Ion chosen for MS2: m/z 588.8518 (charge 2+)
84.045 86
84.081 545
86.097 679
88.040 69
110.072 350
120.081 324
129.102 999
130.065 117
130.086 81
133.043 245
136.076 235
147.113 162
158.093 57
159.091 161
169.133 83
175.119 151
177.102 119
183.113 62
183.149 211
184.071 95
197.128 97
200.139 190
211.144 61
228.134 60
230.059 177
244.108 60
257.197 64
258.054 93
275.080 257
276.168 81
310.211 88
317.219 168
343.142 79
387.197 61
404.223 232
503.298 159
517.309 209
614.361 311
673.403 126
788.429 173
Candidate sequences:
- NLYVIAVSGIK [0.90]
Modifications: none | Molecular formula: C55H93N13O15 | Monoisotopic mass: 1175.6914 Da | Error: -2.0 ppm | Intensity explained: 41% | Bonds covered: 3 of 10 | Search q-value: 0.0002 | Source protein: Large ribosomal subunit protein uL14 (RRG08_008533, A0AAE1AC72) | Order not shown by the fragments: N1-L2, Y3-S8, G9-I10
Ion assignments:
| m/z | ion |
|---|---|
| 84.081 | imm. K-NH3 |
| 86.097 | imm. L/I |
| 129.102 | y1-H2O |
| 130.086 | y1-NH3 |
| 136.076 | imm. Y |
| 147.113 | y1 |
| 200.139 | a2 |
| 228.134 | b2 |
| 317.219 | y3 |

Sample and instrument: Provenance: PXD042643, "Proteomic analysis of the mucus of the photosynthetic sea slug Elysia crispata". The material is from Elysia crispata. The digesting enzyme was trypsin. Instrument and fragmentation method: Q Exactive, HCD.